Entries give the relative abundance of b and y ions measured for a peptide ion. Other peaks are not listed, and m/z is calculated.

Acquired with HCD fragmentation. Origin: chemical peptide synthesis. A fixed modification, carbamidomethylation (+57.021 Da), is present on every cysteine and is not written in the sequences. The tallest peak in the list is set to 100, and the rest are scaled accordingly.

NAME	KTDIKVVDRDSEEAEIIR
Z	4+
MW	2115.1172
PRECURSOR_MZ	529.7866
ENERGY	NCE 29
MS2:
173.0921 4 (b3²⁺)
175.1190 25 (y1)
201.1472 4 (y3²⁺)
288.2030 21 (y2)
301.1870 4 (y5²⁺)
343.2158 10 (b6²⁺)
345.1768 46 (b3)
401.2871 40 (y3)
458.2609 10 (b4)
462.9123 4 (b12³⁺)
505.9265 17 (b13³⁺)
529.6055 94 (b14³⁺)
553.6284 17 (y14³⁺)
586.3559 15 (b5)
591.3231 62 (y15³⁺)
601.3668 27 (y5)
609.3097 12 (y10²⁺)
629.6655 10 (y16³⁺)
663.3480 54 (y17³⁺)
666.8231 31 (y11²⁺)
693.8648 10 (b12²⁺)
716.3574 94 (y12²⁺)
730.4094 21 (y6)
758.3861 19 (b13²⁺)
765.8915 100 (y13²⁺)
793.9047 21 (b14²⁺)
829.9390 10 (y14²⁺)
858.4260 12 (b15²⁺)

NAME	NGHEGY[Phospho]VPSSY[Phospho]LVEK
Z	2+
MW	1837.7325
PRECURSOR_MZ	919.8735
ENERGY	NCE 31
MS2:
147.1128 25 (y1)
276.1554 25 (y2)
309.1306 31 (b3)
375.2238 13 (y3)
438.1732 15 (b4)
488.3079 12 (y4)
731.3375 12 (y5)
738.2243 27 (b6)
834.3413 38 (y13²⁺)
837.2927 54 (b7)
1002.4543 100 (y8)
1101.5228 15 (y9)
1401.5739 14 (y11)

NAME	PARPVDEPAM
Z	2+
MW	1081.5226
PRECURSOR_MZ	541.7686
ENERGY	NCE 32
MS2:
150.0583 23 (y1)
169.0972 18 (b2)
221.0954 7 (y2)
318.1482 24 (y3)
318.6768 17 (b6²⁺)
325.1983 10 (b3)
383.1981 20 (b7²⁺)
431.7245 40 (b8²⁺)
467.2431 4 (b9²⁺)
521.3195 7 (b5)
636.3464 40 (b6)
765.3890 100 (b7)
933.4789 23 (b9)
985.4772 2 (y9)

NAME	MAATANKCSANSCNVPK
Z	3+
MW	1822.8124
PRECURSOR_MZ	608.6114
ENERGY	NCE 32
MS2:
147.1128 13 (y1)
203.0849 61 (b2)
244.1656 100 (y2)
274.1220 24 (b3)
343.2340 5 (y3)
375.1697 5 (b4)
409.6949 2 (y7²⁺)
446.2068 6 (b5)
457.2769 3 (y4)
560.2497 2 (b6)
568.7448 2 (y10²⁺)
604.2634 3 (b12²⁺)
617.3076 7 (y5)
632.7923 8 (y11²⁺)
689.8137 14 (y12²⁺)
704.3396 17 (y6)
725.3323 23 (y13²⁺)
775.8561 24 (y14²⁺)
811.3747 48 (y15²⁺)
818.3825 18 (y7)
846.8932 32 (y16²⁺)
848.3753 4 (b8)
889.4196 6 (y8)
976.4517 16 (y9)
1006.4445 2 (b10)
1120.4874 3 (b11)
1136.4823 26 (y10)
1264.5773 4 (y11)
1378.6202 6 (y12)

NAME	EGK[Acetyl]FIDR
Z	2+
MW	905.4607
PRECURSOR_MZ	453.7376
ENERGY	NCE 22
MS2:
175.1190 11 (y1)
187.0713 1 (b2)
290.1459 58 (y2)
357.1768 12 (b3)
360.7056 22 (y5²⁺)
389.2163 5 (y6²⁺)
403.2299 61 (y3)
504.2453 2 (b4)
550.2984 100 (y4)
720.4039 4 (y5)
777.4254 3 (y6)

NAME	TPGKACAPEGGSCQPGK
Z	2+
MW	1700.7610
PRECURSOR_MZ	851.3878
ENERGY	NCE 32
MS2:
147.1128 8 (y1)
199.1077 8 (b2)
204.1343 8 (y2)
301.1870 100 (y3)
384.2242 27 (b4)
455.2613 19 (b5)
615.2919 15 (b6)
686.3290 46 (b7)
723.8268 15 (y14²⁺)
752.3376 35 (y15²⁺)
790.3512 15 (y8)
800.8640 35 (y16²⁺)
912.4244 8 (b9)
1016.4466 85 (y10)
1087.4836 27 (y11)
1247.5143 27 (y12)
1318.5514 38 (y13)
1401.5885 27 (b14)

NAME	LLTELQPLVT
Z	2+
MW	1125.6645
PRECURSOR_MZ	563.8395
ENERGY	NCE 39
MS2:
120.0655 100 (y1)
219.1339 43 (y2)
227.1754 57 (b2)
328.2231 17 (b3)
429.2708 17 (y4)
457.2657 40 (b4)
570.3497 18 (b5)
698.4083 25 (b6)

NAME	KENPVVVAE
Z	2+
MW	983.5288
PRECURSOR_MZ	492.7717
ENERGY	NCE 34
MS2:
148.0604 100 (y1)
219.0975 84 (y2)
258.1448 2 (b2)
284.6581 14 (b5²⁺)
318.1660 6 (y3)
334.1923 9 (b6²⁺)
372.1878 11 (b3)
383.7265 2 (b7²⁺)
469.2405 5 (b4)
568.3090 21 (b5)
667.3774 54 (b6)
766.4457 29 (b7)
837.4828 4 (b8)

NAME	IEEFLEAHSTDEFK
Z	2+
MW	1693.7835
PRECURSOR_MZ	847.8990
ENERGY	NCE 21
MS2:
147.1128 21 (y1)
243.1339 26 (b2)
294.1812 44 (y2)
372.1765 22 (b3)
423.2238 24 (y3)
519.2449 26 (b4)
538.2507 8 (y4)
588.7802 6 (y10²⁺)
632.3290 15 (b5)
639.2985 9 (y5)
662.3144 43 (y11²⁺)
726.3304 44 (y6)
726.8357 100 (y12²⁺)
761.3716 22 (b6)
774.8463 5 (b13²⁺)
791.3570 38 (y13²⁺)
832.4087 24 (b7)
863.3893 49 (y7)
934.4265 58 (y8)
969.4677 20 (b8)
1056.4996 12 (b9)
1063.4691 60 (y9)
1157.5474 5 (b10)
1176.5531 41 (y10)
1272.5742 33 (b11)
1323.6216 20 (y11)
1401.6168 46 (b12)
1452.6642 16 (y12)
1548.6853 22 (b13)

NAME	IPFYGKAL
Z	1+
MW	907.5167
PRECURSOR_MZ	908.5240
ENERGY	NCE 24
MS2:
211.1441 5 (b2)
331.2340 6 (y3)
358.2125 7 (b3)
388.2554 12 (y4)
521.2758 17 (b4)
551.3188 23 (y5)
578.2973 10 (b5)
698.3872 21 (y6)
706.3923 100 (b6)
777.4294 84 (b7)
795.4399 32 (y7)

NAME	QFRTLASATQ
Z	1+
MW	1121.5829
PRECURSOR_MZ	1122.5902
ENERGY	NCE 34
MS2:
147.0764 8 (y1)
248.1241 5 (y2)
276.1343 13 (b2)
406.1932 4 (y4)
432.2354 25 (b3)
477.2303 6 (y5)
533.2831 11 (b4)
646.3671 10 (b5)
717.4042 9 (b6)
804.4363 9 (b7)
847.4632 24 (y8)
875.4734 10 (b8)
976.5211 34 (b9)
994.5316 100 (y9)

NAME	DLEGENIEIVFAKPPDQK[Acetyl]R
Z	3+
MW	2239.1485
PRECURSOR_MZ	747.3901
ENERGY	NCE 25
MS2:
229.1183 40 (b2)
358.1609 12 (b3)
391.7114 6 (y6²⁺)
415.1823 3 (b4)
455.7589 3 (y7²⁺)
473.2831 4 (y3)
491.2774 3 (y8²⁺)
544.2249 3 (b5)
564.8116 11 (y9²⁺)
614.3458 10 (y10²⁺)
658.2679 2 (b6)
670.8879 12 (y11²⁺)
685.3628 2 (y5)
735.4092 40 (y12²⁺)
771.3519 3 (b7)
782.4155 33 (y6)
791.9512 13 (y13²⁺)
848.9727 30 (y14²⁺)
884.4436 2 (b16²⁺)
910.5105 3 (y7)
913.4940 14 (y15²⁺)
942.0047 100 (y16²⁺)
981.5476 3 (y8)
1006.5260 84 (y17²⁺)
1128.6160 8 (y9)
1227.6844 3 (y10)

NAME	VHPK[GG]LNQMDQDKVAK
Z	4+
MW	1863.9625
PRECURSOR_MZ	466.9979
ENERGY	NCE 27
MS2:
147.1128 16 (y1)
159.1128 6 (y3²⁺)
218.1499 11 (y2)
223.1603 2 (y4²⁺)
237.1346 100 (b2)
288.6663 6 (b4²⁺)
311.1751 1 (b7³⁺)
317.2183 6 (y3)
334.1874 2 (b3)
344.7030 4 (y6²⁺)
345.2083 9 (b5²⁺)
402.2165 20 (y7²⁺)
445.3133 6 (y4)
466.2591 2 (b7²⁺)
467.7368 37 (y8²⁺)
531.7661 16 (y9²⁺)
543.6190 90 (y13³⁺)
560.3402 7 (y5)
576.3253 12 (b4)
588.7875 17 (y10²⁺)
589.2928 14 (b9²⁺)
645.3295 8 (y11²⁺)
688.3988 8 (y6)
689.4093 8 (b5)
803.4258 27 (y7)
934.4662 10 (y8)